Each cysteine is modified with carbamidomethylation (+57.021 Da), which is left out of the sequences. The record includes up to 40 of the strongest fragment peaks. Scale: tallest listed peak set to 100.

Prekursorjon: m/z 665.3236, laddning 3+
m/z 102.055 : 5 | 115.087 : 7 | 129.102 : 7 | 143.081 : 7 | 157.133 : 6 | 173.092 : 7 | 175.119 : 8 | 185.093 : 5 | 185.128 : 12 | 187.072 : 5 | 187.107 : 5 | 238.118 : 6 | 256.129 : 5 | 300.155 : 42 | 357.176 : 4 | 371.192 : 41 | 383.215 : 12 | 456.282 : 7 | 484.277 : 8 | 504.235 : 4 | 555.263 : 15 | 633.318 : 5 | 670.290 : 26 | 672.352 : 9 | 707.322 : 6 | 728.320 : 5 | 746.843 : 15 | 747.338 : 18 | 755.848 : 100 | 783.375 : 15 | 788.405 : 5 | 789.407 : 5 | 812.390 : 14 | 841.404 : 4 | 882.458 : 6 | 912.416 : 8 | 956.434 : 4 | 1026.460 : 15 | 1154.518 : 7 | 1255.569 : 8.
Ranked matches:
1. ADIALPSATQNELN[Deamidated]GDHAR - almost certain
Mods: deamidation on N14 | Formula: C82H132N26O32 | Intensity explained: 85% | Order taken from the database: A1-D2, S7-A8, G15-D16, H17-A18
Fragment assignments: 175.119 y1; 383.215 y3; 555.263 y5; 670.290 y6; 783.375 y7; 912.416 y8; 1026.460 y9; 1154.518 y10; 1255.569 y11; 707.322 y13²⁺; 755.848 y14²⁺; 812.390 y15²⁺; 187.072 b2; 300.155 b3; 371.192 b4; 484.277 b5; 746.843 y14-H2O²⁺; 747.338 y14-NH3²⁺; 456.282 a5; 157.133 int(IA-CO); 173.092 int(AT); 185.093 int(PS); 185.128 int(IA); 238.118 int(PSA-H2O); 256.129 int(PSA); 357.176 int(NEL); 102.055 E immonium

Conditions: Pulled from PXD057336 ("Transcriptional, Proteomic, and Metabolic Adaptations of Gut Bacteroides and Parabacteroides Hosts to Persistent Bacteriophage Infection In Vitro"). The digest was prepared with trypsin. The instrument was Orbitrap Exploris 480, and the fragmentation method was HCD.